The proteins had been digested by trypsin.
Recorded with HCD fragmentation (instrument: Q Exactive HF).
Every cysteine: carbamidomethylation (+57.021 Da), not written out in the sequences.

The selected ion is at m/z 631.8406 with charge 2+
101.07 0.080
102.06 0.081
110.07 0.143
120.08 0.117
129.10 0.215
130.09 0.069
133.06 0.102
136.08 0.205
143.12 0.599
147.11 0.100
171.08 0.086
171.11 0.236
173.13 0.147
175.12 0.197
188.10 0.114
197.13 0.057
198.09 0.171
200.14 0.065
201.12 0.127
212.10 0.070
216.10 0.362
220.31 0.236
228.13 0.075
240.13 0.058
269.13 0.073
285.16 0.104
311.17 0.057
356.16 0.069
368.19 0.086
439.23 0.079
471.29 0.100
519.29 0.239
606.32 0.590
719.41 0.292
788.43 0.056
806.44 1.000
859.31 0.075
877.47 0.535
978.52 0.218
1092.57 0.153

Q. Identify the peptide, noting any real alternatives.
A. GINTASISGSISR
Probability correct: 99%

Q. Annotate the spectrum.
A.
a2+: 143.12
b2+: 171.11
SI-CO internal: 173.13
y1+: 175.12
NT-CO internal: 188.10
NT-H2O internal: 198.09
IN-CO internal: 200.14
SI internal: 201.12
NT internal: 216.10
IN internal: 228.13
b3+: 285.16
b4-H2O+: 368.19
b5-H2O+: 439.23
y5+: 519.29
y6+: 606.32
y7+: 719.41
y8-H2O+: 788.43
y8+: 806.44
y9+: 877.47
y10+: 978.52
y11+: 1092.57